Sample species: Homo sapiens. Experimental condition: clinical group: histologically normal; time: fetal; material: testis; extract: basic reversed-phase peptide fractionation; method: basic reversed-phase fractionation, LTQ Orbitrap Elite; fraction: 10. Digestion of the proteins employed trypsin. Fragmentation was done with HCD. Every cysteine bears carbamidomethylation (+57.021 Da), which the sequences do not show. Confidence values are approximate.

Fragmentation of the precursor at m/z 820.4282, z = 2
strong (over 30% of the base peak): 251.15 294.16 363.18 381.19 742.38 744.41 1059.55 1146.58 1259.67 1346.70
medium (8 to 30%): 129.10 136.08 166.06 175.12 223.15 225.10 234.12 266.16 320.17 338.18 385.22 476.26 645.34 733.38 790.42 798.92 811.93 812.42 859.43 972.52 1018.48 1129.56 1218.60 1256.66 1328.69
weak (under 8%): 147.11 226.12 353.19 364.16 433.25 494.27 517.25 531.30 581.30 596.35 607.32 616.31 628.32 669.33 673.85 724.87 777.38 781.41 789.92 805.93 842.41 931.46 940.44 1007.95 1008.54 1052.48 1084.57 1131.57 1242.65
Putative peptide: [Carbamyl]-LHSISSIDVNGGNRK
Probability: 0.99
Formula: C67H114N24O24
Calculated mass: 1638.8438 Da
Mass error: -1.2 ppm
Share of listed intensity explained: 70%
Organism: Homo sapiens
Neutral mass: 1638.842 Da
Marked peaks: 129.10 a1, 147.11 y1, 225.10 HS internal, 266.16 a2, 294.16 b2, 320.17 HSI-H2O internal, 338.18 HSI internal, 353.19 a3, 363.18 b3-H2O, 381.19 b3, 476.26 b4-H2O, 494.27 b4, 531.30 y5, 581.30 b5, 628.32 y6-NH3, 645.34 y6, 669.33 b13(2+), 673.85 y13(2+), 733.38 y14-H2O(2+), 742.38 y14(2+), 744.41 y7, 842.41 y8-NH3, 859.43 y8, 972.52 y9, 1059.55 y10, 1129.56 y11-NH3, 1146.58 y11, 1242.65 y12-NH3, 1259.67 y12, 1328.69 y13-H2O, 1346.70 y13